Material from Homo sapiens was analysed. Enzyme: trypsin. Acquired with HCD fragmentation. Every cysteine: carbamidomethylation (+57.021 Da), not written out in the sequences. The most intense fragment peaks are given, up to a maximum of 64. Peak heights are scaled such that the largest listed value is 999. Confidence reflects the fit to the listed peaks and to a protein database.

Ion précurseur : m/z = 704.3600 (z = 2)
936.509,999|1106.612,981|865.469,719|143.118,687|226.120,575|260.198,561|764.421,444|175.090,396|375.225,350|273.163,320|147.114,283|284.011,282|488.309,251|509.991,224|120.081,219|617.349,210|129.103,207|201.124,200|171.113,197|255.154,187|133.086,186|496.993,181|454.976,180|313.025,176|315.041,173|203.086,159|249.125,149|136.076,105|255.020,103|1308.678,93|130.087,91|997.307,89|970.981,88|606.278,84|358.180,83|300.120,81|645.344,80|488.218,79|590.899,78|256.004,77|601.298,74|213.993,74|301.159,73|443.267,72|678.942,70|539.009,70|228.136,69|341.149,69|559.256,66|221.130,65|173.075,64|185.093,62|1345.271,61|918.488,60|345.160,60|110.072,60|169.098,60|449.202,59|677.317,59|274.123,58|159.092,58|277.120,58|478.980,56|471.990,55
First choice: (+42.01)-VCGLATFEIDLK
Probability: 90%
Close rivals: none
Modifications: acetylation on the N-terminus | Molecular formula: C63H102N14O20S | Intensity explained: 55% | Bond coverage: 9 of 11 | Order taken from the database: V1-C2, G3-L4
Interpreted peaks:
y(1): 147.114
y(2): 260.198
y(3): 375.225
y(4): 488.309
y(5): 617.349
y(6): 764.421
y(7): 865.469
y(8): 936.509
y(10): 1106.612
y(1)-H2O: 129.103
y(1)-NH3: 130.087
y(8)-H2O: 918.488
a(2): 274.123
int GL-CO: 143.118
int GL: 171.113
int TF-CO: 221.130
int TF: 249.125
int FE: 277.120
int ATFE: 449.202
Imm-F: 120.081